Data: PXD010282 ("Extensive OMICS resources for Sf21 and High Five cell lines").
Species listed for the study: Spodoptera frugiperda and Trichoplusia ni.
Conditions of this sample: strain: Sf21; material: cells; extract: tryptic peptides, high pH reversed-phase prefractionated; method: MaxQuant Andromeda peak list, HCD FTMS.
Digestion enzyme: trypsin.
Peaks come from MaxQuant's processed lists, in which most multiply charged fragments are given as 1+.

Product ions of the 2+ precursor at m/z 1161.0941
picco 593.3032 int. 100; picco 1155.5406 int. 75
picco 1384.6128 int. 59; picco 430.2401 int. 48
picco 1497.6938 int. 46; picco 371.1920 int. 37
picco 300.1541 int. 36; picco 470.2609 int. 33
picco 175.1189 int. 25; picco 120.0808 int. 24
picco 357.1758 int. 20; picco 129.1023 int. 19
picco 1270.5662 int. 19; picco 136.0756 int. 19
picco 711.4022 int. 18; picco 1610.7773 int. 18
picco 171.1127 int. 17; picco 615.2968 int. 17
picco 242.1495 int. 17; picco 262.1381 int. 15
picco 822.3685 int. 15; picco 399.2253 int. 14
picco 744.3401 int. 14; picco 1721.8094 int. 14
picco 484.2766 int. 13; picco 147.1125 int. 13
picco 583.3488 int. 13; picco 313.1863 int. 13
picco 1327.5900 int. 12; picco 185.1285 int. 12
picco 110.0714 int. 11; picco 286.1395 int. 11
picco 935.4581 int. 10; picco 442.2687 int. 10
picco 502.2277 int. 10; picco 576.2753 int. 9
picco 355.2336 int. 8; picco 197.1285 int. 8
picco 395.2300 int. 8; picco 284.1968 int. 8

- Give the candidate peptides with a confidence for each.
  {"VALDAIQILGGN[+0.9840]GYINDYPTGR": "99%"}

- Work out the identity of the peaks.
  [(136.0756, "imm(Y)"), (171.1127, "b(2)"), (175.1189, "y(1)"), (185.1285, "internal AL"), (242.1495, "internal IQ"), (284.1968, "b(3)"), (300.1541, "internal ALD"), (313.1863, "internal AIQ"), (355.2336, "internal IQI"), (371.1920, "internal ALDA"), (399.2253, "b(4)"), (430.2401, "y(4)"), (442.2687, "a(5)"), (470.2609, "b(5)"), (576.2753, "y(5)-NH3"), (583.3488, "b(6)"), (593.3032, "y(5)"), (711.4022, "b(7)"), (822.3685, "y(7)"), (935.4581, "y(8)"), (1155.5406, "y(10)"), (1270.5662, "y(11)"), (1327.5900, "y(12)"), (1384.6128, "y(13)"), (1497.6938, "y(14)"), (1610.7773, "y(15)"), (1721.8094, "y(16)-NH3")]

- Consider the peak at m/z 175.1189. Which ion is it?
  m/z 175.1189, ion y(1), the last residue (R), charge 1+.

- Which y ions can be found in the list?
  y1, y4, y5, y7, y8, y10, y11, y12, y13, y14 and y15.

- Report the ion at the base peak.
  Ion: y(5). m/z: 593.3032. Corresponds to the last 5 residues (YPTGR), charge 1+.

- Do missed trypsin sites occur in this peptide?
  The peptide contains none.